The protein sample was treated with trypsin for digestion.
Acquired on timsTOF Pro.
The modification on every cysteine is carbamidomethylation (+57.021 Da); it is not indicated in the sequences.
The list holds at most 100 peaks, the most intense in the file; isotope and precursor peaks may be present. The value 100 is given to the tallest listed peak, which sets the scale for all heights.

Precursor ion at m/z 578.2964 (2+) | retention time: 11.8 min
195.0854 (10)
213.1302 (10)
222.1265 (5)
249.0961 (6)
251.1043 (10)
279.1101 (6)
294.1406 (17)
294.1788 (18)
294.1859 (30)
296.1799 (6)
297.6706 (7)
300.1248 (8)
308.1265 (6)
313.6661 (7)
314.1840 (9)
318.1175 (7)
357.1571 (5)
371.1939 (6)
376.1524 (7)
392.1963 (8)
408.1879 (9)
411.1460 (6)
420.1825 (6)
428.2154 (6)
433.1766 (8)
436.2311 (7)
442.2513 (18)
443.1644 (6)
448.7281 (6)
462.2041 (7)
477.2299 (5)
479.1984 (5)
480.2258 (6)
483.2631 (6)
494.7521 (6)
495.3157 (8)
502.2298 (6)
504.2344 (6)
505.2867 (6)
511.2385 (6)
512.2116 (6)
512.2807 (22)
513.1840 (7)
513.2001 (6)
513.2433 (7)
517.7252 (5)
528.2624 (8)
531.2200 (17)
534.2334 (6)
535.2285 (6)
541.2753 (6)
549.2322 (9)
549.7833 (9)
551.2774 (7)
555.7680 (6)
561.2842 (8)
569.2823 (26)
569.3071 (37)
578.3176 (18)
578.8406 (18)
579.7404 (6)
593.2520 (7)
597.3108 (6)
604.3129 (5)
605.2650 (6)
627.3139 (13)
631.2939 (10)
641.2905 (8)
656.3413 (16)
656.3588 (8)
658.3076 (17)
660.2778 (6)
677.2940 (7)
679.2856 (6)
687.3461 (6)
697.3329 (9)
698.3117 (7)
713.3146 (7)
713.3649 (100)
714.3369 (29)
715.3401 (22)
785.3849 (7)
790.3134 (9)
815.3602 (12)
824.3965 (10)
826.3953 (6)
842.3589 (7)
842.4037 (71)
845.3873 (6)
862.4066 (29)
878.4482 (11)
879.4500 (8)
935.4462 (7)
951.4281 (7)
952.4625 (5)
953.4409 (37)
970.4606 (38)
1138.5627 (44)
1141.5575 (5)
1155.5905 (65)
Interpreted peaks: 294.1788 y2; 512.2807 y4; 569.3071 y5; 656.3413 y6; 713.3649 y7; 842.4037 y8; 970.4606 y9; 549.7833 y10 2+; 314.1840 b3; 294.1406 b6 2+; 862.4066 b9; 824.3965 y8-H2O; 952.4625 y9-H2O; 953.4409 y9-NH3; 541.2753 y10-NH3 2+; 697.3329 b8-H2O; 698.3117 b8-NH3; 845.3873 b9-NH3; 569.2823 parent-H2O 2+
Potential peptides:
1. GKQEGSGAFFK (confidence 0.99)
Mods: none
Calculated monoisotopic mass: 1154.5720 Da
Precursor error: +5.4 ppm
Matched intensity: 38%
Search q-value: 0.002
Precursor neutral mass: 1154.578 Da
Residues whose order the peaks leave open: A8-F9, F10-K11